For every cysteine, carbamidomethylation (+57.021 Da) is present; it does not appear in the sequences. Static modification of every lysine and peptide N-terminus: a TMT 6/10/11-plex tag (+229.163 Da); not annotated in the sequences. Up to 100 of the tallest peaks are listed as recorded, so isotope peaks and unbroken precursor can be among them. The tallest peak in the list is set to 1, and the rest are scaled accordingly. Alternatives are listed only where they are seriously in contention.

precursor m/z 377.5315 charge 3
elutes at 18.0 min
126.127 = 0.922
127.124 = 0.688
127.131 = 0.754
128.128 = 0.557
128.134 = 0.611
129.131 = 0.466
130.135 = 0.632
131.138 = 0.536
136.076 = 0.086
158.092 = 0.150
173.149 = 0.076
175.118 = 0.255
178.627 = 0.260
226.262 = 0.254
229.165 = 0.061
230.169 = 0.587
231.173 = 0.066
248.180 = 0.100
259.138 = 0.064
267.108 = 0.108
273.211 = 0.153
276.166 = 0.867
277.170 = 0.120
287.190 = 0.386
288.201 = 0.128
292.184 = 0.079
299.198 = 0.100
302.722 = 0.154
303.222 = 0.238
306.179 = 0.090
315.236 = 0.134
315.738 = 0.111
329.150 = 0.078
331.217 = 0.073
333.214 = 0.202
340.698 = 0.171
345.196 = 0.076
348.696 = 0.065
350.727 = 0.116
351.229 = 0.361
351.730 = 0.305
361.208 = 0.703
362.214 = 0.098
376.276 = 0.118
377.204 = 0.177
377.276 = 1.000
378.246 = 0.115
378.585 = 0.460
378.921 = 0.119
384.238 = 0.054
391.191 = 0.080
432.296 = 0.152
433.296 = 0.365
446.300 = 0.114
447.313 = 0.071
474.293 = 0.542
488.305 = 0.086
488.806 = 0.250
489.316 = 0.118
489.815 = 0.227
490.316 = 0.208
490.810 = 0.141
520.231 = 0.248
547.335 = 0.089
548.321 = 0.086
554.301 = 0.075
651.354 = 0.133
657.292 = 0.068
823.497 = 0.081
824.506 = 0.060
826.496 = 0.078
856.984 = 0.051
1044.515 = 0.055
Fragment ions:
reporter ion 126.127
reporter ion 127.124
reporter ion 127.131
reporter ion 128.128
reporter ion 128.134
reporter ion 129.131
reporter ion 130.135
reporter ion 131.138
y1-NH3 158.092
y1 175.118
whole tag 230.169
whole tag iso1 231.173
y2-NH3 259.138
y2 276.166
y2 iso1 277.170
b3++ 306.179
y5++ 329.150
a1 333.214
b1 361.208
b1 iso1 362.214
y3 391.191
a2 446.300
b2 474.293
y4 520.231
y5 657.292
Interpretation: MIHEDTR
Posterior probability: 0.99
Mods: only the fixed ones
Elemental formula: C44[13C]4H80N13[15N]O15S
Calculated monoisotopic mass: 1129.5753 Da
Backbone bonds with an ion: 6 of 6
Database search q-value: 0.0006
Source protein: Pogo transposable element with ZNF domain (POGZ, Q7Z3K3)
Protein positions: 611-617
Species: Homo sapiens
Precursor neutral mass: 1129.573 Da

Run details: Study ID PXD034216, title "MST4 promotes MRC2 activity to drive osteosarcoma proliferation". The specimen is from Homo sapiens. Experimental condition: strain: SaOS-2; material: osteosarcoma cells; tmt mix: MST4 overexpression and empty vector control, three replicates each. Proteins were digested with trypsin. Mass spectrometer Orbitrap Fusion, fragmentation HCD.